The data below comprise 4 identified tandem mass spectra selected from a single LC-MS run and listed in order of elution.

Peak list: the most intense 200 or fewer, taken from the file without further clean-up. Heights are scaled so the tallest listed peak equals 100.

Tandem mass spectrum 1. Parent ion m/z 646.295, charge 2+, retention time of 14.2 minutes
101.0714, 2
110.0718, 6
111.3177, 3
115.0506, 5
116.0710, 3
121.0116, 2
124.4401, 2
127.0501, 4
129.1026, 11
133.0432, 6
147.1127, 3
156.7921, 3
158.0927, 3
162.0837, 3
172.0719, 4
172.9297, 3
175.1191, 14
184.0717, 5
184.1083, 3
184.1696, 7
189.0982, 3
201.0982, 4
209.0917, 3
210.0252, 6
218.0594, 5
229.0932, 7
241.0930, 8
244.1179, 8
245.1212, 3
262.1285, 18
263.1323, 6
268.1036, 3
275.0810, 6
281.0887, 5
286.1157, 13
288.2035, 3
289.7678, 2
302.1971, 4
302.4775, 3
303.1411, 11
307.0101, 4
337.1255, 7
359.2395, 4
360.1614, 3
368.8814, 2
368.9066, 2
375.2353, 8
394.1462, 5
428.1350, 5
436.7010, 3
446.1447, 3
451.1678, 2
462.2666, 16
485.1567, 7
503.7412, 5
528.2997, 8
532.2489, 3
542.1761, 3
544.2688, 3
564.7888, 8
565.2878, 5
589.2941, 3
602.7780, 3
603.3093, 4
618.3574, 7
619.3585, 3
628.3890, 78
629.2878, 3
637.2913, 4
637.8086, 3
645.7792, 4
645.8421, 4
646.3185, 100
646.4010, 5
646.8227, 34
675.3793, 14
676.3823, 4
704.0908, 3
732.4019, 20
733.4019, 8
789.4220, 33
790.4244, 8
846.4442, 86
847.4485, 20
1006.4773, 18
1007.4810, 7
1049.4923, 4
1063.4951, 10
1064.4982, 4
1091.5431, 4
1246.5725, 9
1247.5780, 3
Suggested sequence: GGGGGC[Carbamidomethyl]GGGGGVSSLR, near certain, 99%
Modified residues: carbamidomethylation on C6
Molecular formula: C48H82N20O20S
Calculated monoisotopic mass: 1290.5735 Da
Backbone bonds with an ion: 13 of 15
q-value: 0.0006
Protein match: Keratin, type I cytoskeletal 10 (KRT10, P13645)
Organism: Homo sapiens
Peaks accounted for:
- b2, 115.0506
- immonium C(cam), 133.0432
- y1-NH3, 158.0927
- b3, 172.0719
- y1, 175.1191
- a4, 201.0982
- GC[Carbamidomethyl] internal, 218.0594
- b4, 229.0932
- b5-H2O, 268.1036
- GGC[Carbamidomethyl] internal, 275.0810
- b5, 286.1157
- y2, 288.2035
- y3, 375.2353
- b6-H2O, 428.1350
- b6, 446.1447
- y4, 462.2666
- b7-H2O, 485.1567
- y11 2+, 503.7412
- y12 2+, 532.2489
- b8-H2O, 542.1761
- y6, 618.3574
- y6 13C, 619.3585
- precursor-H2O 2+, 637.2913
- y7, 675.3793
- y7 13C, 676.3823
- y8, 732.4019
- y8 13C, 733.4019
- y9, 789.4220
- y9 13C, 790.4244
- y10, 846.4442
- y10 13C, 847.4485
- y11, 1006.4773
- y11 13C, 1007.4810
- y12, 1063.4951
- y12 13C, 1064.4982

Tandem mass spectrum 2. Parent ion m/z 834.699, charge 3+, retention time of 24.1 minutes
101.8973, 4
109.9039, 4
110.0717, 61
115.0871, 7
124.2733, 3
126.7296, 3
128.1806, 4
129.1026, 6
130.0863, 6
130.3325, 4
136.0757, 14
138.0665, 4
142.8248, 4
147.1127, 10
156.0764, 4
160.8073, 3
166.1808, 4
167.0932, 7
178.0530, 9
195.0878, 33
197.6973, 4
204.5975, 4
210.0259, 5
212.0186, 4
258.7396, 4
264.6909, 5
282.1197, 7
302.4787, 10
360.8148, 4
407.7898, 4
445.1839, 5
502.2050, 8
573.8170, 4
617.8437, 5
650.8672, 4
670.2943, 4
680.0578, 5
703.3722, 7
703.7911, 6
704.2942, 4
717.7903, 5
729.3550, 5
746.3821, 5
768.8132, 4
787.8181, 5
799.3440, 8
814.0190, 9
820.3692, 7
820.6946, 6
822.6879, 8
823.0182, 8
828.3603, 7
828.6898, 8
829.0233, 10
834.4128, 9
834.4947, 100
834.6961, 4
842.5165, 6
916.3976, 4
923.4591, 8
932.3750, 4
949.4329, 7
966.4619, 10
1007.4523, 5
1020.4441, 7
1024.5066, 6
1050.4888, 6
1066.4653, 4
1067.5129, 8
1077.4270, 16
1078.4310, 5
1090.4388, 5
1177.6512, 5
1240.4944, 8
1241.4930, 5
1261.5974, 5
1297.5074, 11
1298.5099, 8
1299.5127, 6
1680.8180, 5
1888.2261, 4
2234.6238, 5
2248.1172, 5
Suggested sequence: HGSYGPAEYDYGHTGYGPSGGSRK isolated at M+2, very likely, 90%
Modified residues: none
Molecular formula: C109H150N32O37
Calculated monoisotopic mass: 2499.0840 Da
Backbone bonds with an ion: 11 of 23
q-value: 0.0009
Protein match: Filaggrin-2 (FLG2, Q5D862)
Organism: Homo sapiens
Peaks accounted for:
- immonium H, 110.0717
- y1-H2O, 129.1026
- y1-NH3, 130.0863
- immonium Y, 136.0757
- y1, 147.1127
- a2, 167.0932
- b2, 195.0878
- b3, 282.1197
- b4, 445.1839
- b5, 502.2050
- b7, 670.2943
- b13 2+, 717.7903
- b15-H2O 2+, 787.8181
- b8, 799.3440
- precursor-NH3 3+, 828.3603
- precursor-NH3 3+ 13C, 828.6898
- precursor-NH3 3+ 13C2, 829.0233
- b10, 1077.4270
- b10 13C, 1078.4310
- b22-H2O 2+, 1090.4388
- b11, 1240.4944
- b11 13C, 1241.4930
- b12, 1297.5074
- b12 13C, 1298.5099
- b12 13C2, 1299.5127

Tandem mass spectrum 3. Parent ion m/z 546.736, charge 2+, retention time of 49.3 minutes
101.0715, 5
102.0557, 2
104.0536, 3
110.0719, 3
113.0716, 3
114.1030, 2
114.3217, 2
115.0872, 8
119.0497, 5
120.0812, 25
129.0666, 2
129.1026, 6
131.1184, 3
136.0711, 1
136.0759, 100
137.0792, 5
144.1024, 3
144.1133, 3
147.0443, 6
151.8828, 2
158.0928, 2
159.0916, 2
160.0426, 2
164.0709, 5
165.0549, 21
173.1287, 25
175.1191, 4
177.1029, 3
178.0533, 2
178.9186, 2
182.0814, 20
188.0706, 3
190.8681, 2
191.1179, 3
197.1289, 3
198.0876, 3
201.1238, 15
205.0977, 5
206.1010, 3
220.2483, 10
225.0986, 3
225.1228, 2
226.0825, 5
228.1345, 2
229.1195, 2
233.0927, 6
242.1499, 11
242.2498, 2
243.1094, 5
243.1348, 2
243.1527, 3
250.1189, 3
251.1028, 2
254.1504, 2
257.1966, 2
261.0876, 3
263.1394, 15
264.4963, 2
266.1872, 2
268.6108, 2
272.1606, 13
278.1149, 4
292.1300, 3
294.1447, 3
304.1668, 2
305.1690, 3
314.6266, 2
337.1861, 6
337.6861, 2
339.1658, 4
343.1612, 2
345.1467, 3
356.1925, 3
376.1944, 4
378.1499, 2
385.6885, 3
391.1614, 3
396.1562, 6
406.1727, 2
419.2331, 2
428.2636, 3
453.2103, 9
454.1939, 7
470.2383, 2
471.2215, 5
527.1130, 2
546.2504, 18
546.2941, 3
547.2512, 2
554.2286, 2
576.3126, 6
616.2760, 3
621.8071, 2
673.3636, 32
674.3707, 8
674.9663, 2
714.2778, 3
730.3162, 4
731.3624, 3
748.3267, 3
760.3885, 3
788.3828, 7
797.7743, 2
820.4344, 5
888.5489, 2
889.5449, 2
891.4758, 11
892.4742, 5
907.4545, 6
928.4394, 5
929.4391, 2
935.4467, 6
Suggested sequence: QNLDYNYY, near certain, 98%
Modified residues: none
Molecular formula: C50H65N11O17
Calculated monoisotopic mass: 1091.4560 Da
Backbone bonds with an ion: 5 of 7
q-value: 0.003
Protein match: Desmocollin-1 (DSC1, Q08554)
Organism: Homo sapiens
Peaks accounted for:
- a1, 101.0715
- immonium Y, 136.0759
- immonium Y 13C, 137.0792
- y1-H2O, 164.0709
- y1, 182.0814
- b2-H2O, 225.0986
- b2-NH3, 226.0825
- b2, 243.1094
- b3-NH3, 339.1658
- NLD internal, 343.1612
- y2, 345.1467
- b3, 356.1925
- b4-H2O, 453.2103
- b4-NH3, 454.1939
- b4, 471.2215
- b5-H2O, 616.2760
- b6-H2O, 730.3162
- b6, 748.3267

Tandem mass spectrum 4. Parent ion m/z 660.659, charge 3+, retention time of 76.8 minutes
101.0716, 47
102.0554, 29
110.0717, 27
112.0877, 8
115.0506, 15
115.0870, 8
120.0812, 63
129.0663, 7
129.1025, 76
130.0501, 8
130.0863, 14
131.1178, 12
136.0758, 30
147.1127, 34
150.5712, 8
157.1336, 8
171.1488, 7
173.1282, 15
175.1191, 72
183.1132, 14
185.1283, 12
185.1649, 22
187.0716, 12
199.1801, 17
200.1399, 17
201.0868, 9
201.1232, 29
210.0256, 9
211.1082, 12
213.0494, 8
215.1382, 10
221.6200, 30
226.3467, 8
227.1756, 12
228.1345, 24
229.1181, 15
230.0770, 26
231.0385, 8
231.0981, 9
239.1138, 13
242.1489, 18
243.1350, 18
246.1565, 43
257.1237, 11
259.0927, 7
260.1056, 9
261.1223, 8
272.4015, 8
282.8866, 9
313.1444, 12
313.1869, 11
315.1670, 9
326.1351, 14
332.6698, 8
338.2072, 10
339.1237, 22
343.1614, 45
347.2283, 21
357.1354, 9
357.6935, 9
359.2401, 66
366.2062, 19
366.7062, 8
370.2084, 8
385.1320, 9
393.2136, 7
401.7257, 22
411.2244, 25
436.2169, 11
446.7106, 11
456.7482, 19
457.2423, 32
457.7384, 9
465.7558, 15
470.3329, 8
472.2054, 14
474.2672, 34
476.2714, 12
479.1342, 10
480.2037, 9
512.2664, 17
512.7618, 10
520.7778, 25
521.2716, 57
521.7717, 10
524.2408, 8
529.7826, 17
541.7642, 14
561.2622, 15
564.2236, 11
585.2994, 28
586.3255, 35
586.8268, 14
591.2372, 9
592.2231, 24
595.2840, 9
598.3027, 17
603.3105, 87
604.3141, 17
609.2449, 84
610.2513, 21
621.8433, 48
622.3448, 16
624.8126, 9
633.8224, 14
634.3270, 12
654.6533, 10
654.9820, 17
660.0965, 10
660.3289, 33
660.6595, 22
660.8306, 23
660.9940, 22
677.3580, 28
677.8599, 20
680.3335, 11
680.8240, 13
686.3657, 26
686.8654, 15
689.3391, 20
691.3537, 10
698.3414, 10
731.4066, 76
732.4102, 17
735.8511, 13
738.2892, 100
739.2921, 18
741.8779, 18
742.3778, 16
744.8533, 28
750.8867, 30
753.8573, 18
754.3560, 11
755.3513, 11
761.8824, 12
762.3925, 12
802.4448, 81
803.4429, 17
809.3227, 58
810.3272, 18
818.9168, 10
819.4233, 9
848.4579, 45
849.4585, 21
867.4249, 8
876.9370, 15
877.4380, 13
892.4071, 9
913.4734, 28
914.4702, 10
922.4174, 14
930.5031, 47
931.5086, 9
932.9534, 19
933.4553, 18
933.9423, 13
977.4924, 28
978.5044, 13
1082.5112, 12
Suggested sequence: LNDLEEALQQAKEDLAR plus an aluminium ion in place of three protons (+23.958 Da), site not determined, very likely, 90%
Protein match: Keratin, type II cytoskeletal 2 epidermal (KRT2, P35908)
Organism: Homo sapiens
Peaks accounted for:
- immonium Q, 101.0716
- immonium E, 102.0554
- immonium R-NH3, 112.0877
- AL-CO internal, 157.1336
- y1, 175.1191
- AL internal, 185.1283
- a2, 200.1399
- EA internal, 201.0868
- DL-CO internal, 201.1232
- b2-NH3, 211.1082
- LE-CO internal, 215.1382
- b2, 228.1345
- DL internal, 229.1181
- EE-CO internal, 231.0981
- LQ internal, 242.1489
- LE internal, 243.1350
- y2, 246.1565
- QQ internal, 257.1237
- EE internal, 259.0927
- ALQ internal, 313.1869
- a3, 339.1237
- y6-NH3 2+, 357.6935
- y3, 359.2401
- y6 2+, 366.2062
- y6 2+ 13C, 366.7062
- LQQ internal, 370.2084
- y7-NH3 2+, 393.2136
- y7 2+, 401.7257
- y8-H2O 2+, 456.7482
- y4-NH3, 457.2423
- y8 2+, 465.7558
- y4, 474.2672
- b4, 480.2037
- y9-H2O 2+, 520.7778
- y9-NH3 2+, 521.2716
- y9-NH3 2+ 13C, 521.7717
- y9 2+, 529.7826
- y5-H2O, 585.2994
- y10 2+, 586.3255
- y10 2+ 13C, 586.8268
- b5-H2O, 591.2372
- b5-NH3, 592.2231
- y5, 603.3105
- y5 13C, 604.3141
- b5, 609.2449
- b5 13C, 610.2513
- y11 2+, 621.8433
- y11 2+ 13C, 622.3448
- precursor-H2O 3+, 654.6533
- precursor-NH3 3+, 654.9820
- precursor 3+, 660.6595
- precursor 3+ 13C, 660.9940
- y12-H2O 2+, 677.3580
- y12-H2O 2+ 13C, 677.8599
- b12-H2O 2+, 680.3335
- b12-NH3 2+, 680.8240
- y12 2+, 686.3657
- y12 2+ 13C, 686.8654
- b12 2+, 689.3391
- y6, 731.4066
- y6 13C, 732.4102
- b6, 738.2892
- b6 13C, 739.2921
- y13-H2O 2+, 741.8779
- y13-H2O 2+ 13C, 742.3778
- b13-H2O 2+, 744.8533
- y13 2+, 750.8867
- b13 2+, 753.8573
- b13 2+ 13C, 754.3560
- y7, 802.4448
- y7 13C, 803.4429
- b7, 809.3227
- b7 13C, 810.3272
- y8-NH3, 913.4734
- y8-NH3 13C, 914.4702
- b8, 922.4174
- y8, 930.5031
- y8 13C, 931.5086
- y16 2+, 933.9423

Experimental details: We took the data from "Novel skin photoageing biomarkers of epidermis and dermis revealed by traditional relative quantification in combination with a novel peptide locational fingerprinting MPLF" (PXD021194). The sample was sourced from Homo sapiens. Experimental condition: material: skin epidermis. Proteins were cut into peptides with trypsin. Peptides were fragmented with HCD and the spectra were recorded on Q Exactive.